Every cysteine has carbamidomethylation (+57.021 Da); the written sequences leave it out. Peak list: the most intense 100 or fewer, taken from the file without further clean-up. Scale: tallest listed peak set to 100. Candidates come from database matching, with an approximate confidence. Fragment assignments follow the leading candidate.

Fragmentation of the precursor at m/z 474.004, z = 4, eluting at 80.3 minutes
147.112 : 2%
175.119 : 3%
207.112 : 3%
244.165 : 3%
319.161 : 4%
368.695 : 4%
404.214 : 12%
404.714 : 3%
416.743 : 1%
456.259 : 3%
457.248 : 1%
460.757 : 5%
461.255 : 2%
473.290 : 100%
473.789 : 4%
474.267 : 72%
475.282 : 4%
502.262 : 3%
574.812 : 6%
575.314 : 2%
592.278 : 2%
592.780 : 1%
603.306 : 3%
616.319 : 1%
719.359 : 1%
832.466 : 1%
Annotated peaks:
404.214,b7++
574.812,b10++
460.757,b8++
319.161,b5++
368.695,b6++
603.306,y6+
502.262,y5+
244.165,y2+
404.714,b7++ 13C
575.314,b10++ 13C
147.112,y1+
461.255,b8++ 13C
719.359,b6-NH3+
Top candidate: RNTHQVALLDAATSGNPK (confident, 99%)
PTMs: none
Chemical formula: C79H133N27O27
Theoretical neutral mass: 1891.9864 Da
Bonds covered: 9 of 17
Protein: Dihydroorotase (pyrC, Q88NW7)
Species: Pseudomonas putida
Order not fixed by the main ion series: R1-Q5, L9-D10, S14-N16

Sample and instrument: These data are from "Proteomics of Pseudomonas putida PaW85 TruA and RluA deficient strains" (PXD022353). The material is from Pseudomonas putida KT2440. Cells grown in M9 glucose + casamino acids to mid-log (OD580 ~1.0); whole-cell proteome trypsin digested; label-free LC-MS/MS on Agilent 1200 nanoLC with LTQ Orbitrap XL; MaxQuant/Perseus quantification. The peptides result from digestion with trypsin. Instrument of acquisition: LTQ Orbitrap XL.